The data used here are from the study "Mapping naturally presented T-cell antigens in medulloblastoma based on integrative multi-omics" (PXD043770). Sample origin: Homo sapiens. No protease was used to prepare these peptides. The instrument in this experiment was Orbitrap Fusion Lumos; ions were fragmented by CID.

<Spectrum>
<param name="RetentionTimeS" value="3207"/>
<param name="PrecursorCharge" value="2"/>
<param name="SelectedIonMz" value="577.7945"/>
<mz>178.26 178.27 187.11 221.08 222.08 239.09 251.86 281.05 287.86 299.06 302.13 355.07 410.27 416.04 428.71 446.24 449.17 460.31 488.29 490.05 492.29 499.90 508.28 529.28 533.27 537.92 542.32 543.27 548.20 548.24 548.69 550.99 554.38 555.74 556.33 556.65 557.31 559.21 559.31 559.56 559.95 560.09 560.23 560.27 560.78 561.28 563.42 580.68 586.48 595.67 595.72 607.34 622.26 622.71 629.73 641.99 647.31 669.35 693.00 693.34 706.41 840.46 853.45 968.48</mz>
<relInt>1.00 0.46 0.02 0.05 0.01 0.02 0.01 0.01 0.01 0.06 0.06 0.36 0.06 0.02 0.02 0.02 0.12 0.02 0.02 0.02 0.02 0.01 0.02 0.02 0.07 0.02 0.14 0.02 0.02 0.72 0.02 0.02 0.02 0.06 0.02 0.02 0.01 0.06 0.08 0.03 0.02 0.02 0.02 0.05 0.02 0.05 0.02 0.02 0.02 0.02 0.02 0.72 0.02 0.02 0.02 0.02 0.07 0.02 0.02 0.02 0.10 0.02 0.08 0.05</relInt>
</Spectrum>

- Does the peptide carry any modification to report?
  Yes, the peptide has oxidation on M8.

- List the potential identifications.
  LAPPEVVM(ox)DPA (confidence 98%)

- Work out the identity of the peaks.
  187.11 (y2); 302.13 (y3); 449.17 (y4); 508.28 (b5); 548.24 (y5); 607.34 (b6); 647.31 (y6); 706.41 (b7); 853.45 (b8); 968.48 (b9)

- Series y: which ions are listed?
  y2, y3, y4, y5 and y6.

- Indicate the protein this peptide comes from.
  GTP-binding nuclear protein Ran (RAN, P62826), residues 182 to 192.

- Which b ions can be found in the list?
  b5, b6, b7, b8 and b9.